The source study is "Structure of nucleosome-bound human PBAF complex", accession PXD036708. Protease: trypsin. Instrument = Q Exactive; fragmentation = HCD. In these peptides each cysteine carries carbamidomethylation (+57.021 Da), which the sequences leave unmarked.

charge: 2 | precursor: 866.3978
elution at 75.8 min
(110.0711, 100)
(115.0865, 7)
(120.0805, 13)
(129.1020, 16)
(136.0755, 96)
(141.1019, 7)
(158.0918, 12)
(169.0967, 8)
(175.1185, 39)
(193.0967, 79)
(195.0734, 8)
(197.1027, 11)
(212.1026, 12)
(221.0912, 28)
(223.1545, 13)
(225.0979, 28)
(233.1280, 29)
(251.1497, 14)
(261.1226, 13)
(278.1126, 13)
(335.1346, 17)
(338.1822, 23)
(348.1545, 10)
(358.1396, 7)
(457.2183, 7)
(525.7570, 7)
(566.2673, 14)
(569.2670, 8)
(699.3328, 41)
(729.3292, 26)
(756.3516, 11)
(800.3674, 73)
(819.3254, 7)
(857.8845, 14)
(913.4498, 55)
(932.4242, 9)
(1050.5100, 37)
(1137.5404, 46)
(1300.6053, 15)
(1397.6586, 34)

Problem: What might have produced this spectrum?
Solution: GYNPYSHLAYNNYR
Probability correct: 99%
Competing matches: -

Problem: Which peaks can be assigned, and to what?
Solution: 110.0711 -> imm(H), 136.0755 -> imm(Y), 158.0918 -> y1-NH3, 175.1185 -> y1, 193.0967 -> a2, 197.1027 -> int(SH-CO), 212.1026 -> int(NP), 221.0912 -> b2, 223.1545 -> int(HL-CO), 225.0979 -> int(SH), 233.1280 -> int(PY-CO), 251.1497 -> int(HL), 261.1226 -> int(PY), 278.1126 -> int(YN), 335.1346 -> b3, 338.1822 -> y2, 348.1545 -> int(PYS), 525.7570 -> y8^2, 566.2673 -> y4, 699.3328 -> y11^2, 729.3292 -> y5, 756.3516 -> y12^2, 800.3674 -> y6, 857.8845 -> parent-NH3^2, 913.4498 -> y7, 932.4242 -> b8, 1050.5100 -> y8, 1137.5404 -> y9, 1300.6053 -> y10, 1397.6586 -> y11

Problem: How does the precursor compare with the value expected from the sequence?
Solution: A theoretical m/z of 866.3973 puts the error at +0.5 ppm.